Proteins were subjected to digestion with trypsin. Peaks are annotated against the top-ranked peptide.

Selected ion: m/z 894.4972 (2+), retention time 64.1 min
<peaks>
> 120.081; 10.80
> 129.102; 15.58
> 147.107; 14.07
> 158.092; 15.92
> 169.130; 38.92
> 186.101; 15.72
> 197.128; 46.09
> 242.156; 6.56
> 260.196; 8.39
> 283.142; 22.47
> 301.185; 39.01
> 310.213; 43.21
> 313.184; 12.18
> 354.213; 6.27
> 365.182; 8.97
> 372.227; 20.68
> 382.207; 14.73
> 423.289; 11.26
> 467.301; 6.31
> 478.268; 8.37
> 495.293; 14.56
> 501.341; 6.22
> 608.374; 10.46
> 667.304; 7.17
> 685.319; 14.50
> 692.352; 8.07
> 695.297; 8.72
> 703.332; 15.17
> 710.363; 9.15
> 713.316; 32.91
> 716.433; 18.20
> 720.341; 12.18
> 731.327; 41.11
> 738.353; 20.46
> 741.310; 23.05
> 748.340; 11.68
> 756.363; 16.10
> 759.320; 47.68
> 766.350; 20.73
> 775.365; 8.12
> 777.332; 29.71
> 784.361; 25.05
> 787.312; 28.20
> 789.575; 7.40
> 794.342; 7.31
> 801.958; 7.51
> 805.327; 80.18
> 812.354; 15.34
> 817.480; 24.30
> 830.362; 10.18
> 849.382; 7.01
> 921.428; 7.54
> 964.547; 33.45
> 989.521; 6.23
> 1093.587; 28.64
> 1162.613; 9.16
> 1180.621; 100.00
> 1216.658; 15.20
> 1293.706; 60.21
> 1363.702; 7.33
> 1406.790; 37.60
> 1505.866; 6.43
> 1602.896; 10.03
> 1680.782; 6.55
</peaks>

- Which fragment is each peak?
  120.081 is immonium F; 129.102 is y1-H2O; 158.092 is a2; 260.196 is y2; 283.142 is b3; 310.213 is int(PVL); 354.213 is a4; 365.182 is b4-NH3; 382.207 is b4; 467.301 is a5; 478.268 is b5-NH3; 495.293 is b5; 501.341 is y4; 608.374 is b6; 716.433 is y7; 801.958 is y15^2; 817.480 is y8; 964.547 is y9; 1093.587 is y10; 1162.613 is y11-H2O; 1180.621 is y11; 1293.706 is y12; 1406.790 is y13; 1505.866 is y14; 1602.896 is y15

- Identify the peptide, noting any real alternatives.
  NAPVLLSEFTGSAQILK [99%]